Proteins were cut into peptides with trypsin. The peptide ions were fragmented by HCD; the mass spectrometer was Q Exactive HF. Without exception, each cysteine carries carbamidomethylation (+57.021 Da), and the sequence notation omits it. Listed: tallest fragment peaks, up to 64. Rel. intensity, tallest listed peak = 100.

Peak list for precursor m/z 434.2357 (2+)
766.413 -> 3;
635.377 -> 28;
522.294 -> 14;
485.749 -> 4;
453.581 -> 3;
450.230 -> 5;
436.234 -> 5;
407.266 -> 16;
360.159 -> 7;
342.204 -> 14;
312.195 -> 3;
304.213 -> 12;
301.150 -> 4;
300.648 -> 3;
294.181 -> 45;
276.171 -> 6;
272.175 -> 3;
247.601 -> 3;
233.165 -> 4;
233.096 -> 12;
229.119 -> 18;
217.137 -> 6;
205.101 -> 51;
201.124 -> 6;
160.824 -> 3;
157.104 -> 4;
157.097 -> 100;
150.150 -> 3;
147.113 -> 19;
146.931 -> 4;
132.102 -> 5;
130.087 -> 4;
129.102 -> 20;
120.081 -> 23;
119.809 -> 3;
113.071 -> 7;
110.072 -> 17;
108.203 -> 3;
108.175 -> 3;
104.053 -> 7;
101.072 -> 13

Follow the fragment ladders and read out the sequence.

For precursor m/z 434.2357 and charge 2+: neutral mass 866.457 Da.

We read the y series from the C-terminus, starting from water plus a proton (19.018):
y1 147.113: +128.095 = K
y2 294.181: +147.068 = F
y3 407.266: +113.085 = L/I
y4 522.294: +115.028 = D
y5 635.377: +113.083 = L/I
y6 766.413: +131.036 = M
From the final y ion to the full peptide (MH+): 101.05 = T

Assigned peptide TMIDIFK, theoretical mass 866.457 Da. The mass differences alone cannot distinguish L from I.

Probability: 99%
Annotation: 104.053 imm(M), 120.081 imm(F), 129.102 y1-H2O, 130.087 y1-NH3, 147.113 y1, 201.124 internal ID-CO, 205.101 a2, 229.119 internal ID, 233.096 b2, 276.171 y2-H2O, 294.181 y2, 342.204 internal IDI, 360.159 internal MID, 407.266 y3, 522.294 y4, 635.377 y5, 766.413 y6